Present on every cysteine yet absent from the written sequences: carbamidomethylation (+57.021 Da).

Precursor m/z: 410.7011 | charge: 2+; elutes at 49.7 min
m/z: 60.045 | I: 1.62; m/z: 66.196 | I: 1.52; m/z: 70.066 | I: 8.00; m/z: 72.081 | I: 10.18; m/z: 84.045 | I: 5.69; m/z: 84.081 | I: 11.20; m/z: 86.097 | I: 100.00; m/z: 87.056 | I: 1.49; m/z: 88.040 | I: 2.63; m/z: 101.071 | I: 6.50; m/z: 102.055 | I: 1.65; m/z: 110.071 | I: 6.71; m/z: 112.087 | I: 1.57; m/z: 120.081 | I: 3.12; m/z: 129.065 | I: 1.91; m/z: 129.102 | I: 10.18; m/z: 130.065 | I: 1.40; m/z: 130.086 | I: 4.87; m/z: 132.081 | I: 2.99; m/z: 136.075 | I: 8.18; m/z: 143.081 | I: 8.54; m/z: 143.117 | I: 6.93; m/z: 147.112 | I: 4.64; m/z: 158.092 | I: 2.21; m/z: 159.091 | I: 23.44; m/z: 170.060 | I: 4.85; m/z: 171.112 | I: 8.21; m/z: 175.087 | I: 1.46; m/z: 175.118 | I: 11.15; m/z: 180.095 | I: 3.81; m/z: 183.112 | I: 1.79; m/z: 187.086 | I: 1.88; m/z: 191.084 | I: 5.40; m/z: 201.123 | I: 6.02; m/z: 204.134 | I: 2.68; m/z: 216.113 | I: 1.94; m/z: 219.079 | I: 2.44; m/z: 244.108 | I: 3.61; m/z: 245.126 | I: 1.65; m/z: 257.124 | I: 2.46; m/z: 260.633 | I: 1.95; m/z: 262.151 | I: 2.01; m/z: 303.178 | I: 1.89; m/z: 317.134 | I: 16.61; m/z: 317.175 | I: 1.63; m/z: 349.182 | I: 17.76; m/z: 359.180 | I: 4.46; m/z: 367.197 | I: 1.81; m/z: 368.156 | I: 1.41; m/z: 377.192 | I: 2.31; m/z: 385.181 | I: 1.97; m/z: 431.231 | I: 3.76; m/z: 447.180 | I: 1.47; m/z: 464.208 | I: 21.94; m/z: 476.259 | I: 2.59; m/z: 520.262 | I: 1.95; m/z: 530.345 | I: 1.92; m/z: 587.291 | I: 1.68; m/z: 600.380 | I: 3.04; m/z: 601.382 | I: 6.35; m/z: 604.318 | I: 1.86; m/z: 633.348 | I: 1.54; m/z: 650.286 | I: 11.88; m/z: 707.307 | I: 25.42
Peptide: LGWDSSR (near certain, 99%)
Mods: none | Chemical formula: C35H53N11O12 | Theoretical neutral mass: 819.3875 Da | Precursor error: +0.2 ppm | Backbone bonds with an ion: 6 of 6 | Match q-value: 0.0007
Identified fragments: immonium S (60.05), immonium L/I (86.10), immonium D (88.04), immonium R-NH3 (112.09), a2+ (143.12), y1-NH3+ (158.09), immonium W (159.09), b2+ (171.11), y1+ (175.12), internal GW-CO (216.11), internal GW (244.11), y2-NH3+ (245.13), y2+ (262.15), y5-NH3++ (317.13), y3+ (349.18), y4-NH3+ (447.18), y4+ (464.21), y5+ (650.29), y6+ (707.31)

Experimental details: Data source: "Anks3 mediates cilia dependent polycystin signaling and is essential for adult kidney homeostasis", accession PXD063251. The sample analysed here came from Mus musculus. Sample conditions: strain: Pkd1 flox/flox; Pax8rtTA; TetOCre; material: primary kidney cell culture; extract: anti-Anks3 immunoprecipitate, 75 kDa gel band. Peptides were produced with trypsin as the protease. Instrument | Q Exactive Plus.